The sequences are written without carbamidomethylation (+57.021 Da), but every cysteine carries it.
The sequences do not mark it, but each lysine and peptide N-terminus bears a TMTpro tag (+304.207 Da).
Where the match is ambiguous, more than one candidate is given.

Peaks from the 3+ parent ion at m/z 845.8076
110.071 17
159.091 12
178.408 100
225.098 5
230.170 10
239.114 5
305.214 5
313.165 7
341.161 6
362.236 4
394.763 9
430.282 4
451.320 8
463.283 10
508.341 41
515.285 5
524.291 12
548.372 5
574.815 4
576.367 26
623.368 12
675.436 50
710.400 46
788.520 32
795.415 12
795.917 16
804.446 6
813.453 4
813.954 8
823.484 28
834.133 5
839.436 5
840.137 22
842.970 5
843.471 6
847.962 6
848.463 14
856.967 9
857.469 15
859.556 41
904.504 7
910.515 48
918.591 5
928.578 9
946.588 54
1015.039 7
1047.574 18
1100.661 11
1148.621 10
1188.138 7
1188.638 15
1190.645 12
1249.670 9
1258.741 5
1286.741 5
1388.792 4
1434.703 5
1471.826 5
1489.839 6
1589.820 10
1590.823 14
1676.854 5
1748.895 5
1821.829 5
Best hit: GTIVLASPGWTTHSISDGK
Reliability: confident
Mods: only the fixed ones
Calculated mass: 2534.3990 Da
Mass error: +0.8 ppm
Bonds covered: 17 of 18
Protein: Prostaglandin reductase 1 (PTGR1, Q14914)
Protein positions: 82-100
Order not fixed by the main ion series: P8-G9
Interpreted peaks:
- y1, 451.320
- y2, 508.341
- y3, 623.368
- y4, 710.400
- y5, 823.484
- y6, 910.515
- y7, 1047.574
- y7 2+, 524.291
- y8, 1148.621
- y8 2+, 574.815
- y9, 1249.670
- y12, 1589.820
- y12 2+, 795.415
- y13, 1676.854
- b1, 362.236
- b2, 463.283
- b3, 576.367
- b4, 675.436
- b5, 788.520
- b6, 859.556
- b7, 946.588
- b9, 1100.661
- b10, 1286.741
- b13 2+, 813.453
- b14 2+, 856.967
- y7-H2O 2+, 515.285
- b7-H2O, 928.578
- b13-H2O 2+, 804.446
- b14-H2O 2+, 847.962
- b15-H2O 2+, 904.504
- a3, 548.372
- a7, 918.591
- a10, 1258.741
- precursor-NH3 3+, 840.137
- int(HS), 225.098
- int(TH), 239.114
- int(PGW), 341.161
- imm H, 110.071
- imm W, 159.091
- whole tag, 305.214
- y12 2+ iso1, 795.917
- b14 2+ iso1, 857.469
- y12 iso1, 1590.823

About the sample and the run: The sample was obtained from Homo sapiens. The study asks whether O-acetyl-ADP-ribose, a byproduct of sirtuin deacetylation, and related metabolites bind proteins. HCT116 cell lysates were treated with water or each metabolite, heated over a temperature gradient, and the soluble proteome was quantified in one TMTpro multiplex using a proteome integral solubility (PISA) assay. The runs are basic reversed-phase fractions of that single multiplex. Sample details: strain: HCT116; material: cell lysate; extract: soluble fraction after 48-58 °C heat gradient; multiplexed treatments: water control, O-acetyl-ADP-ribose, ADP-ribose, nicotinamide, NAD, AMP (1 mM each). Digestion enzyme: trypsin. Which instrument and fragmentation? Orbitrap Fusion Lumos and HCD.